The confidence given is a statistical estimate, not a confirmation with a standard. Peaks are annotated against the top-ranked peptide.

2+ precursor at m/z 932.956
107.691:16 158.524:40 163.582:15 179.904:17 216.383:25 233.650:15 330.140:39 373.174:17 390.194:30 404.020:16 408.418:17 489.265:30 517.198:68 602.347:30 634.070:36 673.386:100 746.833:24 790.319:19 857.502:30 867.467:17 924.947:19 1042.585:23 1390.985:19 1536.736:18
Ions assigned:
mz,ion
390.194,y3 +QDK
489.265,y4 +V
602.347,y5 +L
673.386,y6 +A
857.502,y8 +AI
1042.585,y10 +NA
330.140,b4
373.174,y3-NH3
Top hit: SGNANTDYNAAIALVQDK (confidence 90%)
Modifications: none
Explained intensity: 44%
Protein: Cell division coordinator CpoB (cpoB, P45955)
Position in protein: 139-156
Taxon: Escherichia coli
Precursor neutral mass: 1863.897 Da

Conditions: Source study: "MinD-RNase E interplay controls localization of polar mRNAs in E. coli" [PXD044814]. The material is from Escherichia coli. Sample conditions: strain: chi1488 (minicell-producing); material: minicells (cell poles); extract: anti-GFP pull-down of MS2-GFP-bound RNA, on-bead tryptic digest. Digestion was done with trypsin. The measurements were made on Q Exactive Plus. The software merged each recognised isotope cluster into one peak at charge 1.